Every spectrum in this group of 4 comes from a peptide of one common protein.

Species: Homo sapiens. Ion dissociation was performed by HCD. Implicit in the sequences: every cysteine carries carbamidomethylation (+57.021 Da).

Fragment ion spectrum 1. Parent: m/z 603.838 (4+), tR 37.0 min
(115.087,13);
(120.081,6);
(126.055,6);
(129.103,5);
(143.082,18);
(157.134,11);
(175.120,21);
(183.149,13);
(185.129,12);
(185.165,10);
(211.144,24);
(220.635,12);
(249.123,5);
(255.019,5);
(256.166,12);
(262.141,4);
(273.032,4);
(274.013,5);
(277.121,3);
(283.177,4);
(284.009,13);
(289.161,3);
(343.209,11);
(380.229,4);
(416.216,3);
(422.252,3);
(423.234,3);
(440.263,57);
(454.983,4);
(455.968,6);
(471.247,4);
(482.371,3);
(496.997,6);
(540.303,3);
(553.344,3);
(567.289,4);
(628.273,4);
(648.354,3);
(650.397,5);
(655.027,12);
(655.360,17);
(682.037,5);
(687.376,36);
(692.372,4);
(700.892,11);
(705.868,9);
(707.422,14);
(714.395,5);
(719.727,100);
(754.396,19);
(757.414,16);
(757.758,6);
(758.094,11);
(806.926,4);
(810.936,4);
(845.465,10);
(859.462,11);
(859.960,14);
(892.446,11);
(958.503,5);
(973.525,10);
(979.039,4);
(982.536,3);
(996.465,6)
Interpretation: AALPPPPRPDRGPPGTQGPLPPAR
Match probability: 99%
Close rivals: nothing close
Fragment annotation:
ion	m/z
y21(3+)	719.73
y4	440.26
y20(3+)	687.38
int. LP	211.14
y1	175.12
b2	143.08
y19(3+) iso1	655.36
y22(3+)	757.41
y7	707.42
a2	115.09
int. LP-CO	183.15
int. AL	185.13
y4(2+)	220.64
y19(3+)	655.03
b3	256.17
int. AL-CO	157.13
y3	343.21
y14(2+)	700.89
y19-NH3(2+)	973.53
y6	650.40
y14-NH3(2+)	692.37
y16(2+)	806.93
y4-H2O	422.25
y4-NH3	423.23
y5	553.34

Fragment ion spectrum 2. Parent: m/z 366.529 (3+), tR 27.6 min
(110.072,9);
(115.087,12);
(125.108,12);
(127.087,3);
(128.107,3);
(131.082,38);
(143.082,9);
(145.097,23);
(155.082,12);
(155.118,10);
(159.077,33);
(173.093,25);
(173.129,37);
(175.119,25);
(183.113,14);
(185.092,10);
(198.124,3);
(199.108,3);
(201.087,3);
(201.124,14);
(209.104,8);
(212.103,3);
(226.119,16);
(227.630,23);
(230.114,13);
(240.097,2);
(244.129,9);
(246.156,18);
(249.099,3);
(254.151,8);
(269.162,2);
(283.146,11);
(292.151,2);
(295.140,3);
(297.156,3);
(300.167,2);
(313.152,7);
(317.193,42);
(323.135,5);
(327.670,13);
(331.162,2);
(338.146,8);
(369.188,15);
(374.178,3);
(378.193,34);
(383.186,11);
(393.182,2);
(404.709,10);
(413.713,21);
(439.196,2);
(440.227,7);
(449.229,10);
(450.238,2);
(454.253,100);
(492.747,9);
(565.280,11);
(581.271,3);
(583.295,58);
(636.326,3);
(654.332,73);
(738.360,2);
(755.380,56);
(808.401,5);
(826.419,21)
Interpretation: LSAATAEHAAR
Match probability: 99%
Close rivals: nothing close
Fragment annotation:
ion	m/z
y4	454.25
y6	654.33
y5	583.30
y7	755.38
y3	317.19
int. SA-CO	131.08
a2	173.13
y7(2+)	378.19
int. SA	159.08
int. AT	173.09
y1	175.12
int. AT-CO	145.10
y4(2+)	227.63
y8	826.42
y8(2+)	413.71
y2	246.16
int. AAT-H2O	226.12
y7-H2O(2+)	369.19
b2	201.12
b2-H2O	183.11
int. SAA	230.11
y6(2+)	327.67
int. AA-CO	115.09
int. AT-H2O	155.08
y5-H2O(2+)	283.15
y5-H2O	565.28
y8-H2O(2+)	404.71
y9(2+)	449.23
Imm-H	110.07
y10(2+)	492.75
int. AA	143.08
int. AAT	244.13
b3-H2O	254.15
int. HA	209.10
int. AEH	338.15
y9-H2O(2+)	440.23
y8-H2O	808.40
int. SAA-H2O	212.10
y6-H2O	636.33
int. AE	201.09
y5(2+)	292.15
int. SAAT	331.16
int. TAEH	439.20
y3-NH3	300.17
y7-NH3	738.36

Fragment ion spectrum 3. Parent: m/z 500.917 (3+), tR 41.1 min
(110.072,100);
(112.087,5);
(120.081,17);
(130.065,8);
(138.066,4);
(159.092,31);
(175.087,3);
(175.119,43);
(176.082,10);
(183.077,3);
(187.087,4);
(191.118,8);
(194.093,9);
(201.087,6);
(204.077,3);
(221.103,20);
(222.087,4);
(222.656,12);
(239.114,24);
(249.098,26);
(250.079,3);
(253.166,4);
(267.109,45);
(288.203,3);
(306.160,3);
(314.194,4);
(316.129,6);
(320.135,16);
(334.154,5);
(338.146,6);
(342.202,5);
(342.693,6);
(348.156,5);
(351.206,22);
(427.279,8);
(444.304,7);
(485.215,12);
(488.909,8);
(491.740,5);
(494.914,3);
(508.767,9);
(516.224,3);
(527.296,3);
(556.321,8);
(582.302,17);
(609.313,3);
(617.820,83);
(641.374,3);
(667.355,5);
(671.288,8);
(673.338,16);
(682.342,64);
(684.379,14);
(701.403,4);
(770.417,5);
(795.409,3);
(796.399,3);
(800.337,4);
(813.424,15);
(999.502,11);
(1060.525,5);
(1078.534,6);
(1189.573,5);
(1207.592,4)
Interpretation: HEAFWEQELRR
Match probability: 99%
Close rivals: nothing close
Fragment annotation:
ion	m/z
Imm-H	110.07
y9(2+)	617.82
y10(2+)	682.34
b2	267.11
y1	175.12
Imm-W	159.09
b2-H2O	249.10
a2	239.11
y5(2+)	351.21
Imm-F	120.08
y8(2+)	582.30
y10-H2O(2+)	673.34
b3-H2O	320.14
y6-NH3	813.42
y5-NH3	684.38
y3(2+)	222.66
b4	485.22
y7-NH3	999.50
y7(2+)	508.77
y4-NH3	556.32
y3-NH3	427.28
b5	671.29
y3	444.30
y5-NH3(2+)	342.69
b3	338.15
int. EA	201.09
int. WE	316.13
int. FW	334.15
y5-H2O(2+)	342.20
int. EAF	348.16
Imm-R-NH3	112.09
y2-NH3	314.19
y5	701.40
b6	800.34
precursor-H2O(3+)	494.91
int. EA-H2O	183.08
int. FW-CO	306.16
int. QELR	527.30
y9-NH3(2+)	609.31

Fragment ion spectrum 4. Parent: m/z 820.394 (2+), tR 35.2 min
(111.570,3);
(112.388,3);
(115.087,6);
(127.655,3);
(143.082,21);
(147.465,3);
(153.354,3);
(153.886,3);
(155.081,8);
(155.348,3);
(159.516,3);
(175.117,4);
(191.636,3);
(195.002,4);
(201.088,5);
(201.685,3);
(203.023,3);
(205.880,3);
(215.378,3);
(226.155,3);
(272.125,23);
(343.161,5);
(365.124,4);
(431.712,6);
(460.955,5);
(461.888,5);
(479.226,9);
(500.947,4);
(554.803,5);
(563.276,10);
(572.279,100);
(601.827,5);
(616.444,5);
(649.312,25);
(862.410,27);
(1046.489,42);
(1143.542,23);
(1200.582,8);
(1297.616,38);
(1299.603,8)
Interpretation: AAEAPGPPSPMASATER
Match probability: 99%
Close rivals: nothing close
Fragment annotation:
ion	m/z
y11(2+)	572.28
y10	1046.49
y13	1297.62
y8	862.41
y13(2+)	649.31
b3	272.13
y11	1143.54
b2	143.08
y5	563.28
b6-H2O	479.23
y12	1200.58
int. PG	155.08
a2	115.09
y8(2+)	431.71
int. AE	201.09
b4	343.16
y1	175.12

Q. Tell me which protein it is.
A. Ras association domain-containing protein 7 (RASSF7, Q02833).

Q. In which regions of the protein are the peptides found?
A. HEAFWEQELRR (171-181), LSAATAEHAAR (196-206), AAEAPGPPSPMASATER (224-240), AALPPPPRPDRGPPGTQGPLPPAR (301-324).

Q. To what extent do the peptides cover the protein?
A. Of the 373 residues in the protein, the peptides cover 63, or 17%.